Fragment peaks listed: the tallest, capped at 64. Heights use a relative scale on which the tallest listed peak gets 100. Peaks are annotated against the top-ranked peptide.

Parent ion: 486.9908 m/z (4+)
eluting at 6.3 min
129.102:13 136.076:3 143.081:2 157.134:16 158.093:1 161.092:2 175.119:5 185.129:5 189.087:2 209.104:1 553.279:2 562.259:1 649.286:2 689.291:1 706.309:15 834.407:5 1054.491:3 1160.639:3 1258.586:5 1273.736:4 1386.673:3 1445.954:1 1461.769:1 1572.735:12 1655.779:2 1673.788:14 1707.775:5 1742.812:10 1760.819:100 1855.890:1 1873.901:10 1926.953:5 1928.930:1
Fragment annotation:
m/z 1760.819: y16
m/z 157.134: a2
m/z 706.309: y6
m/z 1673.788: y15
m/z 1572.735: y14
m/z 1873.901: y17
m/z 1742.812: y16-H2O
m/z 1258.586: y11
m/z 834.407: y7
m/z 175.119: y1
m/z 185.129: b2
m/z 1054.491: y9
m/z 136.076: immonium Y
m/z 1386.673: y12
m/z 161.092: int(ST-CO)
m/z 649.286: y5
m/z 1655.779: y15-H2O
m/z 189.087: int(ST)
m/z 689.291: y6-NH3
m/z 1855.890: y17-H2O
m/z 562.259: y4
m/z 158.093: y1-NH3
Peptide candidates:
- ALSTGEKGFGYKGSCFHR - confident
Modifications: none | Chemical formula: C86H129N25O25S | Error: +1.5 ppm | Intensity explained: 85% | Precursor neutral mass: 1943.934 Da

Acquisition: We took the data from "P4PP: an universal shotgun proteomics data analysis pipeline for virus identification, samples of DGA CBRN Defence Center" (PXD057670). Culture supernatant lysed in LDS buffer with beta-mercaptoethanol, heated, sonicated, bead-disrupted; proteins bound to Sera-Mag beads (SP3), ethanol-washed, on-bead trypsin digestion 15 min at 50°C; LC-MS/MS on Q Exactive. Sample details: strain: Vero; material: cell culture supernatant; extract: SP3 bead-based trypsin digest. Protease: trypsin. Spectrometer: Q Exactive.